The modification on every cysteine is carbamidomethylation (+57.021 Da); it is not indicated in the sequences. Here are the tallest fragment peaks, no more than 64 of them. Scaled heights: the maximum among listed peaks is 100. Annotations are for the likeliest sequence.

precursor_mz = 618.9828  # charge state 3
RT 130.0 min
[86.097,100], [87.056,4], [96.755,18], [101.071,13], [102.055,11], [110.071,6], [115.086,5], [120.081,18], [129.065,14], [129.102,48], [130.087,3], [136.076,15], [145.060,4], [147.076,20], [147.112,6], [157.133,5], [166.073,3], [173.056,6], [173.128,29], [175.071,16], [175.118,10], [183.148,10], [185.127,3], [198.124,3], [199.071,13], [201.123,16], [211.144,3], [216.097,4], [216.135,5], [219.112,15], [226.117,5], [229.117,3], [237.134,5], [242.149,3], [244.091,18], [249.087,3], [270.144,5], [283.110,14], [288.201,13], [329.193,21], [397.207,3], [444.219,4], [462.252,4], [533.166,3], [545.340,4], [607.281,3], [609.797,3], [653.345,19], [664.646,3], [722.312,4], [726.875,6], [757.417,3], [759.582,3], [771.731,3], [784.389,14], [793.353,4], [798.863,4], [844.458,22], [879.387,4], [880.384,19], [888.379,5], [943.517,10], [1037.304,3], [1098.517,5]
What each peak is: Imm-L/I (86.10), Imm-Q (101.07), Imm-E (102.06), Imm-H (110.07), Imm-F (120.08), a2 (147.08), SI-CO internal (173.13), b2 (175.07), y1 (175.12), PQ-CO internal (198.12), SI internal (201.12), PQ internal (226.12), ID internal (229.12), HV internal (237.13), b3-H2O (270.14), y2 (288.20), y4 (545.34), y11^2 (653.35), y12^2 (726.88), y6 (757.42), y13^2 (784.39), y7 (844.46), y8 (943.52), b10 (1098.52)
Best candidate: SSIDFPQHVSPDKEIR [confident]
Intensity explained: 53% | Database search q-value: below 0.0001 | Source protein: Peptidase M3A/M3B catalytic domain-containing protein (TRIADDRAFT_22587, B3RQH1) | Protein positions: 66-81

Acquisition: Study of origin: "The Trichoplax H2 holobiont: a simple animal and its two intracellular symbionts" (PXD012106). The sample was obtained from Trichoplax sp. H2. Conditions of this sample: material: whole animals. The proteins had been digested by trypsin. Fragmentation was carried out by HCD, with Q Exactive as the instrument.